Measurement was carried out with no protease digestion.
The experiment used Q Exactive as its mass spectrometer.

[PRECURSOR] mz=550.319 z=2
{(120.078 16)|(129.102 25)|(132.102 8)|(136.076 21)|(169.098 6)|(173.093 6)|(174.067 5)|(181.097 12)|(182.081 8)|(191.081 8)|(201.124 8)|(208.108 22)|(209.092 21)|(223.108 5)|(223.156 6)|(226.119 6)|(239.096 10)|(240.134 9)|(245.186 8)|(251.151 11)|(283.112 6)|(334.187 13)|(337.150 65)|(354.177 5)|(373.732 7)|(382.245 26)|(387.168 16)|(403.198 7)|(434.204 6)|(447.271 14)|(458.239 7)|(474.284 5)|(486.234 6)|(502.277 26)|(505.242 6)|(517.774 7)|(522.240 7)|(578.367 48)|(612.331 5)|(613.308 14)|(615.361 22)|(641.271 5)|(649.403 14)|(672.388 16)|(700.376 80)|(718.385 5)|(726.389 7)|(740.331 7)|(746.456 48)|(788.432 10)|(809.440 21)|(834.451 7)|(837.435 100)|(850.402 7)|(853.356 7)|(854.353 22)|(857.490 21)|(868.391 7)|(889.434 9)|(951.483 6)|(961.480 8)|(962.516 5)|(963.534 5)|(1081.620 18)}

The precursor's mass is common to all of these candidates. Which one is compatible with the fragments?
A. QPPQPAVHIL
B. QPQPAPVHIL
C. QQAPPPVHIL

Answer: B (QPQPAPVHIL).

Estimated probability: 99%
Labelled peaks: 132.10 (y1), 245.19 (y2), 382.25 (y3), 578.37 (y5), 649.40 (y6), 746.46 (y7), 373.73 (y7^2), 226.12 (b2), 354.18 (b3), 718.39 (b7), 857.49 (y8-17), 208.11 (b2-18), 209.09 (b2-17), 337.15 (b3-17), 434.20 (b4-17), 505.24 (b5-17), 700.38 (b7-18), 837.44 (b8-18), 169.10 (int(PA)), 223.16 (int(HI-28)), 251.15 (int(HI)), 334.19 (int(PVH)), 447.27 (int(PVHI)), 502.28 (int(PAPVH)), 615.36 (int(PAPVHI))